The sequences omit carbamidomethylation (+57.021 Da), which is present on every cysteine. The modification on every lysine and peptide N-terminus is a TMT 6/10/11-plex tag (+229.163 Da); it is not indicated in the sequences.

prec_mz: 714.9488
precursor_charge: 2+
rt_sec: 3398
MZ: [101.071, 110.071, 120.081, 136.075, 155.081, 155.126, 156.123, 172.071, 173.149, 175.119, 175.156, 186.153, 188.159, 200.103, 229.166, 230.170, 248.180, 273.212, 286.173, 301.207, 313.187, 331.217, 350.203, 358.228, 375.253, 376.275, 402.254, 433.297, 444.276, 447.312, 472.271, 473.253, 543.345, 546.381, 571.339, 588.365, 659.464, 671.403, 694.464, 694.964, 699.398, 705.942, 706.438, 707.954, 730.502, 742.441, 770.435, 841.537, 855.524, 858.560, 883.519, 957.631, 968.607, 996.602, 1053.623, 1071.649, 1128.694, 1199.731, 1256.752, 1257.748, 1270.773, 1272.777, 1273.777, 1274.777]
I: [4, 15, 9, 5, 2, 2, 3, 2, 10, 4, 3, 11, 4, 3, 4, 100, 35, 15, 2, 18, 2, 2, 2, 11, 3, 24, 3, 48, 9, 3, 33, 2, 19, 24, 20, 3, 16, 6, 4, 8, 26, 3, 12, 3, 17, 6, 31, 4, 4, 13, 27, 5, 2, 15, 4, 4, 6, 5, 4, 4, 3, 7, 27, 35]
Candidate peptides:
- AGNVQALIGK (high)
Elemental formula: C58[13C]8H115N15[15N]2O17
Calculated mass: 1427.8866 Da
Share of listed intensity explained: 69%
Cleavages seen: 9 of 9
Neutral mass: 1427.883 Da
Annotation:
230.170	tag ion
433.297	y2
472.271	b3
770.435	b6
883.519	b7
699.398	b5
376.275	y1
546.381	y3
571.339	b4
543.345	a4
301.207	b1
730.502	y5
659.464	y4
996.602	b8
273.212	a1
858.560	y6
706.438	precursor-NH3++
358.228	b2
444.276	a3
1128.694	y9
671.403	a5
742.441	a6
957.631	y7
855.524	a7
101.071	immonium Q
1053.623	b9
841.537	y6-NH3
200.103	QA internal
705.942	precursor-H2O++
968.607	a8
313.187	QAL internal
172.071	GN internal

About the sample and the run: The digestion used trypsin. Spectra from Q Exactive, fragmentation method HCD.